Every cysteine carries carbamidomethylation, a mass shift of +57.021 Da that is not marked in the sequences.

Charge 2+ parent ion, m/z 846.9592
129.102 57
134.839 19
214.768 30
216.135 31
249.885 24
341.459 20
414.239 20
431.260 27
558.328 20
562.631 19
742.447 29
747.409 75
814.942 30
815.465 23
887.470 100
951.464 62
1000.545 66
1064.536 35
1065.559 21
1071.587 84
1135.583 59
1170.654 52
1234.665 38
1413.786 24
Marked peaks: 747.409 = y7, 951.464 = y9, 1064.536 = y10, 1135.583 = y11, 1234.665 = y12, 216.135 = b2, 558.328 = b6, 742.447 = b8, 887.470 = y9-CH4SO, 1071.587 = y11-CH4SO, 1170.654 = y12-CH4SO, 1413.786 = y15-CH4SO
Best candidate: SKGSVVAIGM(+15.99)PAGAYLR (probable)
Calculated mass: 1691.9029 Da; Explained intensity: 63%; Bond coverage: 6 of 16; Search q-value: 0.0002; Protein's organism: Aspergillus brasiliensis; Neutral mass: 1691.904 Da; Residues the ladder does not order: S1-K2, G3-V5, G9-M10, P11-R17

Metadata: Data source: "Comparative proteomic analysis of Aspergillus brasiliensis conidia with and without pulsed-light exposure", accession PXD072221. The sample was obtained from Aspergillus brasiliensis CBS 101740. Experimental condition: strain: CBS 101740; material: conidia; treatment: pulsed light; dose: 1.24 J/cm2. Digestion enzyme: trypsin. Instrument of acquisition: Q Exactive HF.